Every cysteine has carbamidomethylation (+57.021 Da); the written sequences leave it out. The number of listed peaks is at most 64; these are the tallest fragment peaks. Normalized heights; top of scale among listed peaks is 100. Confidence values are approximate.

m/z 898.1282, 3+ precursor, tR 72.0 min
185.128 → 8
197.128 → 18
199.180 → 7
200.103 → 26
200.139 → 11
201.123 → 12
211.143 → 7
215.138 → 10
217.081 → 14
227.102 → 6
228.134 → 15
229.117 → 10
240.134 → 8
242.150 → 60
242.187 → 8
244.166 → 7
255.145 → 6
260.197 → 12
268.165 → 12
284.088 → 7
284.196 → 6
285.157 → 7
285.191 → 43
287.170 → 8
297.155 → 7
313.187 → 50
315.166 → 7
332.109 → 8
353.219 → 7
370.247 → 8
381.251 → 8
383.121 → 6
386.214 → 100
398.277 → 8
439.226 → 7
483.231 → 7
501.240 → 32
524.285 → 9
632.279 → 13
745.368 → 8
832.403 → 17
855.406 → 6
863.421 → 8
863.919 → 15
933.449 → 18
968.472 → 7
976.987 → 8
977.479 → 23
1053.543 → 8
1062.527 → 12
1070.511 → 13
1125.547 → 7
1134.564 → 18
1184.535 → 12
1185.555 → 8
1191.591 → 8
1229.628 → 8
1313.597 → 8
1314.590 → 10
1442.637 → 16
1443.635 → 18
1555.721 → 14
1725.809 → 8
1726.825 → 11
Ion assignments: 386.214: y4, 501.240: y5 +N[+0.9840], 632.279: y6 +M, 745.368: y7 +L, 832.403: y8 +S, 933.449: y9 +T, 1070.511: y10 +H, 1184.535: y11 +N, 1313.597: y12 +E, 1442.637: y13 +E, 1555.721: y14 +I, 1725.809: y16 +GL, 863.421: y16^2, 976.987: y19^2 +GGL, 242.150: b3 +IGA, 313.187: b4 +A, 255.145: y2-NH3, 968.472: y19-NH3^2, 1125.547: y23-NH3^2, 285.191: a4, 185.128: internal AI, 200.103: internal GAA, 201.123: internal SL, 228.134: internal GIG, 284.196: internal LGL, 285.157: internal GIGG, 315.166: internal IGSG, 863.919: y16^2 13C, 1314.590: y12 13C, 1443.635: y13 13C, 1726.825: y16 13C
Candidates, best first:
#1 IGAAIGSGIGGLGLIEENHTSLMN[+0.9840]GGPR [0.99]
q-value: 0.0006 | Protein match: 3-oxoacyl-[acyl-carrier-protein] synthase 2 (fabF, P0AAI7) | Species: Escherichia coli | Neutral mass: 2691.363 Da | Stretches of unproven order: I1-A3, I5-I9, G10-L12, G13-L14, G25-R28

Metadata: This one is from Escherichia coli. Protease for the digest: trypsin. Note that the data were acquired on Q Exactive with HCD fragmentation.